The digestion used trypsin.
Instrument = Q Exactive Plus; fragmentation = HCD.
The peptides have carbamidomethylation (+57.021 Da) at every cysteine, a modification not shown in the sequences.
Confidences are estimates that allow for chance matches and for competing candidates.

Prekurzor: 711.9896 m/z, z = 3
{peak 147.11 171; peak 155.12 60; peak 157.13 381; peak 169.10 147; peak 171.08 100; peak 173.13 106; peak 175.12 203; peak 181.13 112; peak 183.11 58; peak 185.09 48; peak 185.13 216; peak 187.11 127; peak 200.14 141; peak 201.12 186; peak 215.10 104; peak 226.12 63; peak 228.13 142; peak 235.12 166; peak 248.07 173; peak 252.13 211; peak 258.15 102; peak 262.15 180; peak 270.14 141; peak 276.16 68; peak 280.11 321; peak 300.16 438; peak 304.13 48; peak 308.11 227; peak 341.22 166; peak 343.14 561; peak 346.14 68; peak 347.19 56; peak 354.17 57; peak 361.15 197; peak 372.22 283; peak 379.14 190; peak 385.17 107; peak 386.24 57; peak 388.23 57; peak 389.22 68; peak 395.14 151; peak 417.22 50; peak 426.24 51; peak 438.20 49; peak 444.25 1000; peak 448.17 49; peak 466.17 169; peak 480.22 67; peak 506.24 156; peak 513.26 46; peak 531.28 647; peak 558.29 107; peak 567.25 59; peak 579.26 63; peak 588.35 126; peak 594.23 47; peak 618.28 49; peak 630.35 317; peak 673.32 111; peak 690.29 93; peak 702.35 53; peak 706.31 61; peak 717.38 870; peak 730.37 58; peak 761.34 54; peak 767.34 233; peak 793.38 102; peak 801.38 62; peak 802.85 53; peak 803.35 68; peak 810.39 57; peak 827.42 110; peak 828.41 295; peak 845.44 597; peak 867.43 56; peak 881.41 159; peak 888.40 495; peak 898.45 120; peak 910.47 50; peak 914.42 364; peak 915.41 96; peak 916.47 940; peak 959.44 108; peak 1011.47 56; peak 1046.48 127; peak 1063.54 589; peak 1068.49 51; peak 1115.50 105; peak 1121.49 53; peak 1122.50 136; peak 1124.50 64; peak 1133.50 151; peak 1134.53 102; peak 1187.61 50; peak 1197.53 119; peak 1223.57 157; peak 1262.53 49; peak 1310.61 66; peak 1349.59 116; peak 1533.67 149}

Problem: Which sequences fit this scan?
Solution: AIDVMAPSSESSAPSHSMSSR
ID confidence: high, 99%
Close rivals: none in contention

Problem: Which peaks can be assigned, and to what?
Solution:
* 175.12 = y1
* 262.15 = y2
* 480.22 = y4
* 567.25 = y5
* 888.40 = y8
* 959.44 = y9
* 1046.48 = y10
* 1133.50 = y11
* 1262.53 = y12
* 1349.59 = y13
* 1533.67 = y15
* 767.34 = y15^2
* 802.85 = y16^2
* 185.13 = b2
* 300.16 = b3
* 1115.50 = y11-H2O
* 157.13 = a2
* 706.31 = precursor-NH3^3
* 803.35 = y16^2 isotope
Likely co-fragmented peptide: LSCFAQSVSPAEK, 2+, precursor 712.35. Ions: y1 147.11, b2 201.12, y2 276.16, y3 347.19, b3 361.15, y4 444.25, y5 531.28, b5 579.26, y6 630.35, y7 717.38, y8 845.44, y9 916.47, y10 1063.54, y11 1223.57, y12 1310.61